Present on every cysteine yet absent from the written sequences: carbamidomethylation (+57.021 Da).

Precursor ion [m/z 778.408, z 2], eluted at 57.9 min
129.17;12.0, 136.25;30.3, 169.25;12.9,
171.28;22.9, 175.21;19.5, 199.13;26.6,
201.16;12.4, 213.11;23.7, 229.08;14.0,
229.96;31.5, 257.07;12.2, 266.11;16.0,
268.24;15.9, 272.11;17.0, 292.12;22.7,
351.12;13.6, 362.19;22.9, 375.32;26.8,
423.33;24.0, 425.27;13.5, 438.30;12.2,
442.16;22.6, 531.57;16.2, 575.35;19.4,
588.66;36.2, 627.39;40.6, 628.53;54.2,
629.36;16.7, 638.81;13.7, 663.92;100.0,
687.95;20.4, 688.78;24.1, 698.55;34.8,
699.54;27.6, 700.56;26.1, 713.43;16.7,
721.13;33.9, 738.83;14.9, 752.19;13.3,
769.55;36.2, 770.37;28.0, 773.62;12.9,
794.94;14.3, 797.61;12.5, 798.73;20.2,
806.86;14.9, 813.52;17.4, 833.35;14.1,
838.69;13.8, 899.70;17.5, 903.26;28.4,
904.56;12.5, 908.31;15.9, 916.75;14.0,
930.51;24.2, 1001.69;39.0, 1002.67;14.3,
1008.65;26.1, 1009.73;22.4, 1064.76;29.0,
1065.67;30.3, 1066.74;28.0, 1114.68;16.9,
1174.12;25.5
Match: DNPDIANKIEASIR
Est. probability: 99%
Alternative assignments: -
PTMs: none
Calculated mass: 1554.8002 Da
Share of listed intensity explained: 29%
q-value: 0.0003
Protein match: Protein RecA (recA, A0A1S1P431)
Residues: 327-340
Residues whose order the peaks leave open: P3-D4, N7-I9, E10-A11, S12-I13
Peak labels:
129.17;12.0 [unassigned], 136.25;30.3 [unassigned], 169.25;12.9 [unassigned],
171.28;22.9 [unassigned], 175.21;19.5 [y1], 199.13;26.6 [unassigned],
201.16;12.4 [unassigned], 213.11;23.7 [b2-NH3], 229.08;14.0 [unassigned],
229.96;31.5 [b2], 257.07;12.2 [unassigned], 266.11;16.0 [unassigned],
268.24;15.9 [unassigned], 272.11;17.0 [unassigned], 292.12;22.7 [unassigned],
351.12;13.6 [unassigned], 362.19;22.9 [unassigned], 375.32;26.8 [y3],
423.33;24.0 [unassigned], 425.27;13.5 [b4-NH3], 438.30;12.2 [unassigned],
442.16;22.6 [b4], 531.57;16.2 [unassigned], 575.35;19.4 [y5],
588.66;36.2 [unassigned], 627.39;40.6 [unassigned], 628.53;54.2 [unassigned],
629.36;16.7 [unassigned], 638.81;13.7 [unassigned], 663.92;100.0 [y12 2+],
687.95;20.4 [unassigned], 688.78;24.1 [unassigned], 698.55;34.8 [unassigned],
699.54;27.6 [unassigned], 700.56;26.1 [unassigned], 713.43;16.7 [unassigned],
721.13;33.9 [y13 2+], 738.83;14.9 [unassigned], 752.19;13.3 [unassigned],
769.55;36.2 [prec-H2O 2+], 770.37;28.0 [unassigned], 773.62;12.9 [unassigned],
794.94;14.3 [unassigned], 797.61;12.5 [unassigned], 798.73;20.2 [unassigned],
806.86;14.9 [unassigned], 813.52;17.4 [unassigned], 833.35;14.1 [unassigned],
838.69;13.8 [unassigned], 899.70;17.5 [unassigned], 903.26;28.4 [unassigned],
904.56;12.5 [unassigned], 908.31;15.9 [unassigned], 916.75;14.0 [unassigned],
930.51;24.2 [y8], 1001.69;39.0 [y9], 1002.67;14.3 [y9 M+1],
1008.65;26.1 [unassigned], 1009.73;22.4 [unassigned], 1064.76;29.0 [unassigned],
1065.67;30.3 [unassigned], 1066.74;28.0 [unassigned], 1114.68;16.9 [y10],
1174.12;25.5 [unassigned]

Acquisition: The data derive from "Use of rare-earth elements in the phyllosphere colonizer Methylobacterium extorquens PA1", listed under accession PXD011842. Biological source: Methylorubrum extorquens PA1. Recorded for this sample: strain: PA1; material: bacterial cells. Enzymatic digestion was performed using trypsin. Note that the data were acquired on Orbitrap Fusion with HCD fragmentation. Low-resolution MS/MS; allow 0.5 m/z on fragment masses.